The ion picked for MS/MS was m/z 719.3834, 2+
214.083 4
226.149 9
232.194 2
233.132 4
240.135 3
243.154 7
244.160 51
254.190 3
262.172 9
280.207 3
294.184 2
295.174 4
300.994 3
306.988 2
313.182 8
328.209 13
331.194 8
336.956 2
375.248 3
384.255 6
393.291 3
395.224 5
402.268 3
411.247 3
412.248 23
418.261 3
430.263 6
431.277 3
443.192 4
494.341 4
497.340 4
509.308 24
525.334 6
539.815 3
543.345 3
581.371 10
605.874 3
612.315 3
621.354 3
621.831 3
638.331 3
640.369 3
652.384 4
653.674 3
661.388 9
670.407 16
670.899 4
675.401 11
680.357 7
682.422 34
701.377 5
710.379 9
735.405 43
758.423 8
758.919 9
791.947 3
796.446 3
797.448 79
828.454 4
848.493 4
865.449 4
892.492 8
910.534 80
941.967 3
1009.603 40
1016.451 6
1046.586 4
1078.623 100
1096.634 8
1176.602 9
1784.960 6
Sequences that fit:
1) EK[+4.0251]S[+79.9663]VIDTSTIVR[+6.0201] | 99%
Formula: C51[13C]6H99[2H]4N16O24P; Bonds covered: 9 of 11; Organism: Homo sapiens; Measured neutral mass: 1436.752 Da; Residues the ladder does not order: E1-K2, V11-R12
Marked peaks: [(244.160, "b2-H2O"), (262.172, "b2"), (280.207, "y2"), (331.194, "b3-H3PO4"), (393.291, "y3"), (430.263, "b4-H3PO4"), (494.341, "y4"), (539.815, "y10-H3PO4^2+"), (543.345, "b5-H3PO4"), (581.371, "y5"), (605.874, "y11-H3PO4^2+"), (682.422, "y6"), (710.379, "precursor-H2O^2+"), (797.448, "y7"), (910.534, "y8"), (1009.603, "y9"), (1078.623, "y10-H3PO4"), (1176.602, "y10")]

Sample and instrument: The sample comes from Homo sapiens. enzyme=trypsin. Instrument for these spectra: Q Exactive HF-X. Fragments with a clear isotope pattern were recalculated as singly charged ions.